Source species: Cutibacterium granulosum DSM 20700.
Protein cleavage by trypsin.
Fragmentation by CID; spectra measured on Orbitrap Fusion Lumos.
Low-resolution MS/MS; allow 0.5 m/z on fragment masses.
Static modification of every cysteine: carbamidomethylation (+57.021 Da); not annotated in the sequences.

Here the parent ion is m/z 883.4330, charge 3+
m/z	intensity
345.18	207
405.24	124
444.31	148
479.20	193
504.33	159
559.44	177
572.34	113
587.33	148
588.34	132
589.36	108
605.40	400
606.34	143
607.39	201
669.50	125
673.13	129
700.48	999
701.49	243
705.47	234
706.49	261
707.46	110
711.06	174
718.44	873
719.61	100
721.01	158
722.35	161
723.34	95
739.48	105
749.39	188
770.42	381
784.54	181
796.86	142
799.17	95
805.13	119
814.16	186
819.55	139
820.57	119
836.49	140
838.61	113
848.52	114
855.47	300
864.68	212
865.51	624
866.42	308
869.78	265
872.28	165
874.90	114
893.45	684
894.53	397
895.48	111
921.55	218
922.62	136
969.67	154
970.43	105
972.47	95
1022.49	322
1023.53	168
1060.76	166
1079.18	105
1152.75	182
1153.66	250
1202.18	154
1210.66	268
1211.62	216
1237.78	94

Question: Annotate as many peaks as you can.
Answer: 345.18 [y3], 444.31 [y4], 559.44 [y5], 669.50 [b12²⁺], 705.47 [b6], 711.06 [b13-H2O²⁺], 722.35 [y6], 723.34 [y6 iso1], 814.16 [b15²⁺], 836.49 [y7], 855.47 [y16-H2O²⁺], 864.68 [y16²⁺], 893.45 [y8], 894.53 [y8 iso1], 921.55 [b8], 922.62 [b8 iso1], 972.47 [y18²⁺], 1022.49 [y9], 1023.53 [y9 iso1], 1152.75 [b21²⁺], 1153.66 [y10], 1202.18 [b22²⁺], 1210.66 [y11], 1211.62 [y11 iso1], 1237.78 [b23²⁺]

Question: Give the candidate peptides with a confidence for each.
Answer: VHQQIVSEPFATTGMEGNYDVVAR, 99%

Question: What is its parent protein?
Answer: Small ribosomal subunit protein uS9 (rpsI, A0A9X5LV10), residues 84 to 107 (other genes whose proteins hold it: 1).

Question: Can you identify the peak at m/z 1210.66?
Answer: The peak at m/z 1210.66 is y11: the last 11 residues (GMEGNYDVVAR), charge 1+.

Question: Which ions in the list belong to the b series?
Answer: b6, b8, b12, b15, b21, b22 and b23.

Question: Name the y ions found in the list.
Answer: y3, y4, y5, y6, y7, y8, y9, y10, y11, y16 and y18.